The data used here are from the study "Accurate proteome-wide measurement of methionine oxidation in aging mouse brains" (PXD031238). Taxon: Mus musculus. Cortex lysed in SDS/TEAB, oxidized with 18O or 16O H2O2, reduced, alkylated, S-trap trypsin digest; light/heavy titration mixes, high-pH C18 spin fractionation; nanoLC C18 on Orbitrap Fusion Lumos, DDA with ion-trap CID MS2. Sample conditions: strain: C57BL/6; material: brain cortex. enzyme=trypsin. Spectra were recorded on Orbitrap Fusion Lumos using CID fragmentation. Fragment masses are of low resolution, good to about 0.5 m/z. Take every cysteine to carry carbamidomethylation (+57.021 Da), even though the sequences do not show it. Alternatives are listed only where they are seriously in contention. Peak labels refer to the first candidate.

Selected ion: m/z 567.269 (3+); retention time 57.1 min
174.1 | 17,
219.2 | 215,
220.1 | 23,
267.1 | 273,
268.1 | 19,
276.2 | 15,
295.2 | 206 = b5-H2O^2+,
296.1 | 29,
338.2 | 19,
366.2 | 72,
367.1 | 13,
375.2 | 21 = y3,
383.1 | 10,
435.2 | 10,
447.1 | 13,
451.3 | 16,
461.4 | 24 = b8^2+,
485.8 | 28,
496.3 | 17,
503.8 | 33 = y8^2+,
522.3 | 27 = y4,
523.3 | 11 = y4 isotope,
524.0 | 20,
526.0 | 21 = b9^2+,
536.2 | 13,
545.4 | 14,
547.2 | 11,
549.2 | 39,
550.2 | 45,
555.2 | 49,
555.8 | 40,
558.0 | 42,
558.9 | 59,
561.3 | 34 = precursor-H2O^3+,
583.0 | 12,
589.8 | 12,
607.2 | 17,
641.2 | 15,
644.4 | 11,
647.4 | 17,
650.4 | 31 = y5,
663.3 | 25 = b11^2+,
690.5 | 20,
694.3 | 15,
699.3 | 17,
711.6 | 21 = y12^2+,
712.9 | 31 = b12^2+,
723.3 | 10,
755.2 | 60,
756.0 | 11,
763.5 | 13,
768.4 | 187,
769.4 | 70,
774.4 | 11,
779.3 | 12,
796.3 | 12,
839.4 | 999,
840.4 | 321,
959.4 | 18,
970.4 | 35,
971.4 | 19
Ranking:
1. DYQEASNLEQFVTR: 90%
Formula: C73H110N20O27
Explained intensity: 14%
Bonds covered: 7 of 13
Protein's organism: Mus musculus
Order not shown by the fragments: D1-Y2, Q3-S6, N7-L8, T13-R14